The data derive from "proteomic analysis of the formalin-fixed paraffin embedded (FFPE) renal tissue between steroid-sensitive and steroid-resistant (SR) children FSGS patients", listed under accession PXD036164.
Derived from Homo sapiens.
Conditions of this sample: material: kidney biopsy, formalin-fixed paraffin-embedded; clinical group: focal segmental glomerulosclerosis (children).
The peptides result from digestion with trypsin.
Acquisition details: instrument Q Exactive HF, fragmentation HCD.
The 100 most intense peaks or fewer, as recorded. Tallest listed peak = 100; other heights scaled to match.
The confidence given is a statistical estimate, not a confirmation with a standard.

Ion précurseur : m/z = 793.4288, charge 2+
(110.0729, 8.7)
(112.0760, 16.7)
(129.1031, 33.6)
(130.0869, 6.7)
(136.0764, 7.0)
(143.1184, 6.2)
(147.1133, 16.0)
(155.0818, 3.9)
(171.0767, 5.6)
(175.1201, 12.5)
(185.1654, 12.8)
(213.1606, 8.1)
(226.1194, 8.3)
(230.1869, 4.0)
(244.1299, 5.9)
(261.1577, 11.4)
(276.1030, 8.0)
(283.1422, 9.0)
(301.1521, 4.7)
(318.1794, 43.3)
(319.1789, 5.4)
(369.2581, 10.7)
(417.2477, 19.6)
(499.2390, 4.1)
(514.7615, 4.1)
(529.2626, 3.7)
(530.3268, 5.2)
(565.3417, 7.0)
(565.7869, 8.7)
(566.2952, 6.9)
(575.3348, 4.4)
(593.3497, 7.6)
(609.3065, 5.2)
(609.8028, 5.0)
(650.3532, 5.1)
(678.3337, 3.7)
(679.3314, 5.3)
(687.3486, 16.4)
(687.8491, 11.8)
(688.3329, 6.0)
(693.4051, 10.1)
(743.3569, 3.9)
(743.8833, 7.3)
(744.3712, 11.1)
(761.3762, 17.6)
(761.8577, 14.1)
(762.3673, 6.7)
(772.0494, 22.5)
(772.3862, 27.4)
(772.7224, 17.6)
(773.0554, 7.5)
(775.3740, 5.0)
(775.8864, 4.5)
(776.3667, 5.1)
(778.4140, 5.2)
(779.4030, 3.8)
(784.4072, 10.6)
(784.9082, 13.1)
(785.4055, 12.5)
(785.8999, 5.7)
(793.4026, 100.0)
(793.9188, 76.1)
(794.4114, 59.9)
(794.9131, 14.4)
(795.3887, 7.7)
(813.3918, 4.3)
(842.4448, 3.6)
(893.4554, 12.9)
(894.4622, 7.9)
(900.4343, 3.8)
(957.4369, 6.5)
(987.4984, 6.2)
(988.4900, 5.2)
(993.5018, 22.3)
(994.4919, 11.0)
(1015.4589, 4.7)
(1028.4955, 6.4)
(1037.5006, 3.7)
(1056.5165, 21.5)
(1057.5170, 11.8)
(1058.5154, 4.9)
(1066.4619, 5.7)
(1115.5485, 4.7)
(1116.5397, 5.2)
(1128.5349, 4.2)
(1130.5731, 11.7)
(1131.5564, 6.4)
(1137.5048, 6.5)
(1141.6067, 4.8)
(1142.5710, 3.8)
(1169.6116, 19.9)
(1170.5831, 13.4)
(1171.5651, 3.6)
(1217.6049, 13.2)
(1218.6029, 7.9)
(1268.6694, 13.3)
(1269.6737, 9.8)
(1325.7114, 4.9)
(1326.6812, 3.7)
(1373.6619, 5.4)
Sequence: VLK[Formyl]SHGQDYLVGNK - 0.90
Mods: formylation on K3; Formula: C70H112N20O22; Monoisotopic mass: 1584.8260 Da; Backbone bonds with an ion: 13 of 13; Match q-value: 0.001; Neutral mass: 1584.843 Da
Fragment matches: y1 = 147.1133, y2 = 261.1577, y3 = 318.1794, y4 = 417.2477, y5 = 530.3268, y6 = 693.4051, y9 = 993.5018, y10 = 1130.5731, y10++ = 565.7869, y11 = 1217.6049, y11++ = 609.3065, y12 = 1373.6619, y12++ = 687.3486, y13++ = 743.8833, b2 = 213.1606, b3 = 369.2581, b5 = 593.3497, b6 = 650.3532, b7 = 778.4140, b8 = 893.4554, b9 = 1056.5165, b10 = 1169.6116, b11 = 1268.6694, b12 = 1325.7114, y1-H2O = 129.1031, y1-NH3 = 130.0869, y2-NH3 = 244.1299, y3-NH3 = 301.1521, y12-H2O++ = 678.3337, b5-H2O = 575.3348, a2 = 185.1654, a10 = 1141.6067, precursor-H2O++ = 784.4072, precursor-NH3++ = 784.9082, imm(H) = 110.0729, imm(Y) = 136.0764, y11++ M+1 = 609.8028, y12++ M+1 = 687.8491, precursor-NH3++ M+1 = 785.4055, precursor-NH3++ M+2 = 785.8999, b8 M+1 = 894.4622, b9 M+1 = 1057.5170, b9 M+2 = 1058.5154, y11 M+1 = 1218.6029, b11 M+1 = 1269.6737